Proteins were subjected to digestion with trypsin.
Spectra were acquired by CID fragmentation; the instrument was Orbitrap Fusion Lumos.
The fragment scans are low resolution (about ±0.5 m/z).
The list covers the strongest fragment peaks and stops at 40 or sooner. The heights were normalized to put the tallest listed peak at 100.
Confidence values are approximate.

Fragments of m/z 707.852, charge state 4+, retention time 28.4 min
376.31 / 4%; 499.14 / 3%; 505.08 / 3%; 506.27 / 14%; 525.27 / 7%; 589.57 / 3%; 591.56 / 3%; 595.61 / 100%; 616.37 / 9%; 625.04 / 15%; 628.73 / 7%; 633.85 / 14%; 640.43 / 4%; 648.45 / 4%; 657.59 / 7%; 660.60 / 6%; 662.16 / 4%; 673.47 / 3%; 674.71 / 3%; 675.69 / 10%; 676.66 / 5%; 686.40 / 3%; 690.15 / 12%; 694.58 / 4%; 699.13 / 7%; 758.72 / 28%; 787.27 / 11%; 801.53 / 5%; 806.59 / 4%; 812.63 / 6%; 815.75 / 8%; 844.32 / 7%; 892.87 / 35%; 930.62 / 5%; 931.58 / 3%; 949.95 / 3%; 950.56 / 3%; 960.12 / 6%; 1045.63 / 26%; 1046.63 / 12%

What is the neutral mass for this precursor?
The m/z less the proton mass (1.00728), all multiplied by 4, is 2827.379 Da.

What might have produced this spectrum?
{"[TMT6plex]-EGTVGQEDPGGGPVAPAEDHHEGK[TMT6plex]": 0.99}

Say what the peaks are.
y1 (376.31), y9(2+) (625.04), y10(2+) (660.60), y12(2+) (758.72), y12(3+) (506.27), y13(2+) (787.27), y14(2+) (815.75), y16(2+) (892.87), y16(3+) (595.61), y17(2+) (949.95), y17(3+) (633.85), b4 (616.37), b5 (673.47), b6 (801.53), b8 (1045.63), b12(2+) (657.59), b8+i (1046.63)

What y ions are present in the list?
y1, y9, y10, y12, y13, y14, y16 and y17.

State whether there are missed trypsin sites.
No, none.

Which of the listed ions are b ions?
b4, b5, b6, b8 and b12.

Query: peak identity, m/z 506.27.
The peak at m/z 506.27 is y12(3+): the last 12 residues (PVAPAEDHHEGK), charge 3+.